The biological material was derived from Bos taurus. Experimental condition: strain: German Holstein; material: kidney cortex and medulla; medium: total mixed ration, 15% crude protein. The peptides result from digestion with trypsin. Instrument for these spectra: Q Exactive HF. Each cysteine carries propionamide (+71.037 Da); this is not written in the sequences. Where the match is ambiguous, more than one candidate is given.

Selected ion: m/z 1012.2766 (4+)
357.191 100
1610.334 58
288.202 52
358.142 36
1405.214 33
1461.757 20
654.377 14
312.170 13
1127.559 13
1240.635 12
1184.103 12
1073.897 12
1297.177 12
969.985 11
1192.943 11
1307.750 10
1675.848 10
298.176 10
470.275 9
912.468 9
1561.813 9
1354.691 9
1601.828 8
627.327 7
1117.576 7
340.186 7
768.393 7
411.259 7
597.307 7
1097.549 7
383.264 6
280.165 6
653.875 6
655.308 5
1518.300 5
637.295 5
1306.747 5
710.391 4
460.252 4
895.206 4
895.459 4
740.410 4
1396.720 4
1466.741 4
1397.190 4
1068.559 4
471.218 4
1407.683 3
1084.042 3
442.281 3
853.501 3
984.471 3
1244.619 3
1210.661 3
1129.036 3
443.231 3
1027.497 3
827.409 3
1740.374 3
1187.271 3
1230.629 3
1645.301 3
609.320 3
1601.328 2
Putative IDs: {"GWILPEMPSLITDILLSLDDRFLYFSNWLHGDLR": "99%"}
Modified residues: none
Theoretical neutral mass: 4045.0812 Da
Precursor error: -1.0 ppm
Intensity explained: 81%
Bonds covered: 25 of 33
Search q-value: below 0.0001
Residues whose order the peaks leave open: G1-I3, R21-L23, S26-W28, G31-D32, L33-R34
Marked peaks: y(2) 288.202 | y(4) 460.252 | y(5) 597.307 | y(6) 710.391 | y(9) 1097.549 | y(10) 1244.619 | y(11) 1407.683 | y(14)^2+ 912.468 | y(15)^2+ 969.985 | y(16)^2+ 1027.497 | y(17)^2+ 1084.042 | y(18)^2+ 1127.559 | y(19)^2+ 1184.103 | y(20)^2+ 1240.635 | y(21)^2+ 1297.177 | y(22)^2+ 1354.691 | y(23)^2+ 1405.214 | y(24)^2+ 1461.757 | y(25)^2+ 1518.300 | y(26)^2+ 1561.813 | y(27)^2+ 1610.334 | y(27)^3+ 1073.897 | y(28)^2+ 1675.848 | y(28)^3+ 1117.576 | y(29)^2+ 1740.374 | y(30)^3+ 1192.943 | y(31)^3+ 1230.629 | b(3) 357.191 | b(4) 470.275 | b(7) 827.409 | y(27)-H2O^2+ 1601.328 | y(27)-NH3^2+ 1601.828 | a(4) 442.281 | internal-PSL-H2O 280.165 | internal-PSL 298.176 | internal-LPE 340.186 | internal-PEM 358.142 | internal-PSLI 411.259 | internal-PEMPSL 655.308